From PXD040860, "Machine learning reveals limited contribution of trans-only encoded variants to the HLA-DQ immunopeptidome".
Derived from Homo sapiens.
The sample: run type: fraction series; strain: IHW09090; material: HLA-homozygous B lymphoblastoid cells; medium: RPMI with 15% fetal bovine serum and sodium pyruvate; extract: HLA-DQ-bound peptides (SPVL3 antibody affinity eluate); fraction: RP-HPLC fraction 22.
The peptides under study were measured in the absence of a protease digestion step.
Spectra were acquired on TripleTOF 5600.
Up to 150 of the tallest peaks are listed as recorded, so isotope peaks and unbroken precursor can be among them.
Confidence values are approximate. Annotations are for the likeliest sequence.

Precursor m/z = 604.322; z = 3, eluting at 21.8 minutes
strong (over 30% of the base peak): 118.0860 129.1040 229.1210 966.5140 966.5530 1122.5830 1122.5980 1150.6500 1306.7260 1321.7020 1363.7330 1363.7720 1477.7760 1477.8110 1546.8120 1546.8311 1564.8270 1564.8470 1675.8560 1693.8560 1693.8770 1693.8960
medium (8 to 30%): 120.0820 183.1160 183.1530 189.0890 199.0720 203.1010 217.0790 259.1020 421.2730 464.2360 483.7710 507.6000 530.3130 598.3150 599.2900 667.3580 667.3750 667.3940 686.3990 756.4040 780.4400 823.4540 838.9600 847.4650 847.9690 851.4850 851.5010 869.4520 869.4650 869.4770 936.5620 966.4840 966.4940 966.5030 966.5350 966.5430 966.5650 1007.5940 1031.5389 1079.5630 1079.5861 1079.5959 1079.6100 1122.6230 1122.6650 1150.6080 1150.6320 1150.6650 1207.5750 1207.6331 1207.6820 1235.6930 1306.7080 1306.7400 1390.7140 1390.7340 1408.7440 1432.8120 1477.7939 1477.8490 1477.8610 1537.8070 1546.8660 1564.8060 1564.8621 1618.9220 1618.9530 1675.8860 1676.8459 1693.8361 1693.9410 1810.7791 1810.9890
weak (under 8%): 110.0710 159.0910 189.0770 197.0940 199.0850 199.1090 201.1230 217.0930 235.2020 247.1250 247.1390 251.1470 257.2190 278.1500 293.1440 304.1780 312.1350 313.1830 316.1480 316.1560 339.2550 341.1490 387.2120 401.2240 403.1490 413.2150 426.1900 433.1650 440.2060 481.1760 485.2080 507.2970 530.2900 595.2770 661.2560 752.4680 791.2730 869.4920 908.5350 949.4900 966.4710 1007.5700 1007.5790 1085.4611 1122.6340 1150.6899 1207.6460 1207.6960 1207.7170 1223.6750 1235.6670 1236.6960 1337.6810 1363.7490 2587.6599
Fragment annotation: 118.0860 y1 +V, 247.1250 y2 +E, 530.2900 b5, 686.3990 b6 +R, 823.4540 b7 +H, 1007.5700 b9 +IA, 1122.5980 b10 +D, 1235.6930 b11 +L, 1306.7260 b12 +A, 1363.7330 b13 +G, 1477.7939 b14 +N, 1564.8270 b15 +S, 1693.8560 b16 +E, 229.1210 y2-H2O, 316.1480 y3-H2O, 1546.8120 b15-H2O, 1675.8560 b16-H2O, 129.1040 a2, 1207.6960 a11, 598.3150 precursor-H2O 3+, 259.1020 internal-GNS, 110.0710 imm(H), 1236.6960 b11 13C, 1676.8459 b16-H2O 13C
Candidate: GVPLYRHIADLAGNSEV (prob. 0.99)
Modified residues: none | Calculated mass: 1809.9373 Da | Matched intensity: 24% | Cleavages seen: 11 of 16 | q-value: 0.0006 | Protein: Alpha-enolase (ENO1, P06733) | Species: Homo sapiens | Order not shown by the fragments: G1-Y5, I8-A9